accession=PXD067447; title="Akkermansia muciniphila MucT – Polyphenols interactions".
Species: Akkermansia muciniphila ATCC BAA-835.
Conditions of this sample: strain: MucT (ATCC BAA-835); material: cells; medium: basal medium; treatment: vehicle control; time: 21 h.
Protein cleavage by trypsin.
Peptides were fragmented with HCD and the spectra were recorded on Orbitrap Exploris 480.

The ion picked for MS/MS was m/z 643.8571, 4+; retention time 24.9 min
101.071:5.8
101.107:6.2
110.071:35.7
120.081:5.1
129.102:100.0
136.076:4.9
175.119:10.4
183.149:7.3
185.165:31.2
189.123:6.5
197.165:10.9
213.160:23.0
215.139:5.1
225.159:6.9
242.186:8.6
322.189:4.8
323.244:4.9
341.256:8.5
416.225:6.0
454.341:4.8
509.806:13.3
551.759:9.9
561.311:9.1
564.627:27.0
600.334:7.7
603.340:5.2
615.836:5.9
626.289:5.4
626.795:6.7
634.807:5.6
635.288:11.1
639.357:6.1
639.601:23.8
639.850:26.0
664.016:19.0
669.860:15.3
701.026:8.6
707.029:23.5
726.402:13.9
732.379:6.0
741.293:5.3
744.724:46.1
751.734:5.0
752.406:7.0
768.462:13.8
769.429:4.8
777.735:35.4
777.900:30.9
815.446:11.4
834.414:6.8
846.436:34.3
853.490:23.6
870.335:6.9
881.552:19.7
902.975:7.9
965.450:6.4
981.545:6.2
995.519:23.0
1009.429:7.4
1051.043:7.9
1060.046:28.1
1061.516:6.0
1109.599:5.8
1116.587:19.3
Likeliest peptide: KLVLEGGAIHCITQQQPRPGKEGL (confidence 99%)
Elemental formula: C112H190N34O33S
Precursor error: +1.5 ppm
Intensity explained: 67%
Backbone bonds with an ion: 15 of 23
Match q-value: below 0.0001
Species: Akkermansia muciniphila
Observed mass: 2571.399 Da
Peak identities:
mz,ion
189.123,y2
600.334,y6
853.490,y8
981.545,y9
1109.599,y10
669.860,y12 2+
726.402,y13 2+
777.900,y14 2+
846.436,y15 2+
564.627,y15 3+
902.975,y16 2+
995.519,y19 2+
664.016,y19 3+
1060.046,y20 2+
707.029,y20 3+
1116.587,y21 2+
744.724,y21 3+
815.446,y23 3+
242.186,b2
341.256,b3
454.341,b4
768.462,b8
881.552,b9
509.806,b10 2+
561.311,b11 2+
1051.043,y20-H2O 2+
225.159,b2-NH3
323.244,b3-H2O
101.107,a1
639.357,p-H2O 4+
639.601,p-NH3 4+
185.165,internal-LV-CO
213.160,internal-LV
215.139,internal-IT
322.189,internal-AIH
101.071,imm. Q
110.071,imm. H
639.850,p-NH3 4+ isotope